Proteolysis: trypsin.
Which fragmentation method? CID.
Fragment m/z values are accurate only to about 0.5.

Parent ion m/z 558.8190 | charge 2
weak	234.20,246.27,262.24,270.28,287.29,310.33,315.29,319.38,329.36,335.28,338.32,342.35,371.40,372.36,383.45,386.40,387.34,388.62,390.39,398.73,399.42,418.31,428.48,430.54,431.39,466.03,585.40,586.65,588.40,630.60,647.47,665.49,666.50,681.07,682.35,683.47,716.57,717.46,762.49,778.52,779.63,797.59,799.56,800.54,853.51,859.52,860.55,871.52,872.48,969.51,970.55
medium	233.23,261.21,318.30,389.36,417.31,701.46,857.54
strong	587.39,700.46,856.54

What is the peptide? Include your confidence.
FLGVLPEDVK (prob. 0.99)

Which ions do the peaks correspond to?
233.23 → a2
246.27 → y2
261.21 → b2
318.30 → b3
389.36 → a4
417.31 → b4
418.31 → b4 M+1
587.39 → y5
588.40 → y5 M+1
700.46 → y6
701.46 → y6 M+1
799.56 → y7
800.54 → y7 M+1
856.54 → y8
857.54 → y8 M+1
871.52 → b8
872.48 → b8 M+1
969.51 → y9